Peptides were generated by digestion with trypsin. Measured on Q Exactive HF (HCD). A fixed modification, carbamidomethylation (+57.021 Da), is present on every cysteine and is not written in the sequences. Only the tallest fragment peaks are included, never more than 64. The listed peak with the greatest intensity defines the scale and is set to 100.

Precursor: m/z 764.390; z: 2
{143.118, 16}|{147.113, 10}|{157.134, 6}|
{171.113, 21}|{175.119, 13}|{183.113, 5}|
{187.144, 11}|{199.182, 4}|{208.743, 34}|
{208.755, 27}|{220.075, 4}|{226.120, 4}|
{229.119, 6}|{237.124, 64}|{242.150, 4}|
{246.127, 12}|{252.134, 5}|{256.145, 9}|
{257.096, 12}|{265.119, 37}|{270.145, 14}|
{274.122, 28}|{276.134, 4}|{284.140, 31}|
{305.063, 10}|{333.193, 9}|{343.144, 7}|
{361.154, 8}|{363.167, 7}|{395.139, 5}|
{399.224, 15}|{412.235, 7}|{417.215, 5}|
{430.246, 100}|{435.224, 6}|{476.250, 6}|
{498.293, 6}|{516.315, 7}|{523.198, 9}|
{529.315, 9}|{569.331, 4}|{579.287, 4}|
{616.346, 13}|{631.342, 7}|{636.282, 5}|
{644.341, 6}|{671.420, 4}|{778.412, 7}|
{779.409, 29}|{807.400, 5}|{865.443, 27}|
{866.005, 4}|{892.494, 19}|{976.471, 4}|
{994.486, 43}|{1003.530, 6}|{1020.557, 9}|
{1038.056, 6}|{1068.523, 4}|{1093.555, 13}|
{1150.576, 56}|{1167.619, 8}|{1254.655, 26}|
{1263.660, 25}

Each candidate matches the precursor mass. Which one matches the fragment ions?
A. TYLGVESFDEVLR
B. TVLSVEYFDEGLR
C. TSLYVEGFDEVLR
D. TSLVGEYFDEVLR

A - TYLGVESFDEVLR. b and y ions matched in the spectrum: 11 for A, 1 for B, 4 for C and 4 for D.

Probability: 99%
Explained peaks: 175.119: y1, 237.124: a2, 265.119: b2, 399.224: int. LGVE, 417.215: b4-H2O, 435.224: b4, 516.315: y4, 631.342: y5, 778.412: y6, 865.443: y7, 976.471: y8-H2O, 994.486: y8, 1093.555: y9, 1150.576: y10, 1263.660: y11